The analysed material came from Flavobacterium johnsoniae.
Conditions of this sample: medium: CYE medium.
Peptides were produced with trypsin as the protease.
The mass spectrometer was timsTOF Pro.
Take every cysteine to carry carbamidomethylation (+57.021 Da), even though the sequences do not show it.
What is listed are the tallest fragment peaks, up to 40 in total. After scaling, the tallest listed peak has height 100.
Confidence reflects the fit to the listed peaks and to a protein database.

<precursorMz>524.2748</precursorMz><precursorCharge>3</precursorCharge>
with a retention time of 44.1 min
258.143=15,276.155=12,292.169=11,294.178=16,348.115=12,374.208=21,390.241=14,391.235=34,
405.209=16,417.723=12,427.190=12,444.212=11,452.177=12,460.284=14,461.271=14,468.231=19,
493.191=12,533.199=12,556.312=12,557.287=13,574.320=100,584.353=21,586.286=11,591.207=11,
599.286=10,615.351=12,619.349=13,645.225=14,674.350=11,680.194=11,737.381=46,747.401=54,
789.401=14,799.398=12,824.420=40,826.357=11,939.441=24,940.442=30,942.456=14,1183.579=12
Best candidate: YKVLQDSYNALEK
Confidence: 99%
Modified residues: none | Mass error: -0.8 ppm | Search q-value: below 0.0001 | Order taken from the database: Y1-K2, L4-Q5, A10-L11, E12-K13
Annotation:
| m/z | ion |
|---|---|
| 258.143 | y2-18 |
| 276.155 | y2 |
| 292.169 | b2 |
| 374.208 | b6^2 |
| 391.235 | b3 |
| 417.723 | b7^2 |
| 444.212 | int LQDS |
| 460.284 | y4 |
| 556.312 | y5-18 |
| 557.287 | y5-17 |
| 574.320 | y5 |
| 615.351 | b5-17 |
| 737.381 | y6 |
| 747.401 | b6 |
| 824.420 | y7 |
| 939.441 | y8 |